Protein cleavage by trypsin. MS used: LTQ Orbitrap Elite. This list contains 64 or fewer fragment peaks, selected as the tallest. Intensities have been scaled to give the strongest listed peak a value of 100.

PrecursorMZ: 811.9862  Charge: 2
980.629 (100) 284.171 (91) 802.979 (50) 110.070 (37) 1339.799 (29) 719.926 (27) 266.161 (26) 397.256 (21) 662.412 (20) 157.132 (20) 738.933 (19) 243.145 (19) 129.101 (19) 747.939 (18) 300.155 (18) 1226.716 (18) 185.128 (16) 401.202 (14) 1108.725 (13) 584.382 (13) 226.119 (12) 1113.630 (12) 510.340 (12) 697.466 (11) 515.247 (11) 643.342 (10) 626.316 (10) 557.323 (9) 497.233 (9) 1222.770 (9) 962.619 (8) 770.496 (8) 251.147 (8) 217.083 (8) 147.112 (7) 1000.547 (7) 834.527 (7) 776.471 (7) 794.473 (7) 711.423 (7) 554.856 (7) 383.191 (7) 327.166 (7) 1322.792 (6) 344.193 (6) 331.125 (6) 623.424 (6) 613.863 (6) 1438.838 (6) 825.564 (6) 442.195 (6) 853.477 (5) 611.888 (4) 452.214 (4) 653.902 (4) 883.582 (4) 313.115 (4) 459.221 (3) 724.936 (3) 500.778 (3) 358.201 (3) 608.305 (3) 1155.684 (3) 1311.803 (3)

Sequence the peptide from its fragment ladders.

The neutral mass calculated from the precursor m/z 811.9862 and charge 2+ is 1621.958 Da.

y-ion ladder, read starting at the C-terminus, from H2O plus a proton (19.018):
y1 147.112: +128.094 = K
y2 284.171: +137.059 = H
y3 397.256: +113.085 = L/I
y4 510.340: +113.084 = L/I
y5 623.424: +113.084 = L/I
y6 770.496: +147.072 = F
y7 883.582: +113.086 = L/I
y8 980.629: +97.047 = P
y9 1108.725: +128.096 = K
y10 1222.770: +114.045 = N
y12 1438.838: +216.068 = possibly D + T, or E + S
Spacing between the final y ion and MH+: 184.13 = possibly A + L/I

The b series is read from the N-terminus and starts from a proton (1.007):
b2 185.128: +184.121 = possibly A + L/I
b3 300.155: +115.027 = D
b4 401.202: +101.047 = T
b5 515.247: +114.045 = N
b6 643.342: +128.095 = K
b8 853.477: +210.135 = possibly L/I + P
b9 1000.547: +147.070 = F
b10 1113.630: +113.083 = L/I
b11 1226.716: +113.086 = L/I
b12 1339.799: +113.083 = L/I
Last b ion to whole peptide (MH+, less water): 265.16 = possibly H + K

Result: [184.121 Da]DTNKPLFLLLHK, incomplete where a mass is shown. Mass does not tell L from I, so L stands for either.

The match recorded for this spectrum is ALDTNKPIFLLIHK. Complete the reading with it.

184.121 = AL (calculated 184.121)
The peptide's calculated mass is 1621.956 Da.

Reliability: high, 99%
Assignments:
- 110.070: imm(H)
- 129.101: y1-H2O
- 147.112: y1
- 157.132: a2
- 185.128: b2
- 217.083: internal-DT
- 243.145: internal-NK
- 266.161: y2-H2O
- 284.171: y2
- 300.155: b3
- 313.115: internal-DTN-H2O
- 331.125: internal-DTN
- 344.193: internal-TNK
- 383.191: b4-H2O
- 397.256: y3
- 401.202: b4
- 459.221: internal-DTNK
- 497.233: b5-H2O
- 500.778: b9++
- 510.340: y4
- 515.247: b5
- 557.323: b10++
- 584.382: internal-PIFLL
- 611.888: y10++
- 613.863: b11++
- 623.424: y5
- 626.316: b6-NH3
- 643.342: b6
- 653.902: y11-NH3++
- 662.412: y11++
- 697.466: internal-PIFLLI
- 719.926: y12++
- 738.933: b13++
- 770.496: y6
- 776.471: y13++
- 802.979: parent-H2O++
- 853.477: b8
- 883.582: y7
- 980.629: y8
- 1000.547: b9
- 1108.725: y9
- 1113.630: b10
- 1222.770: y10
- 1226.716: b11
- 1311.803: a12
- 1339.799: b12
- 1438.838: y12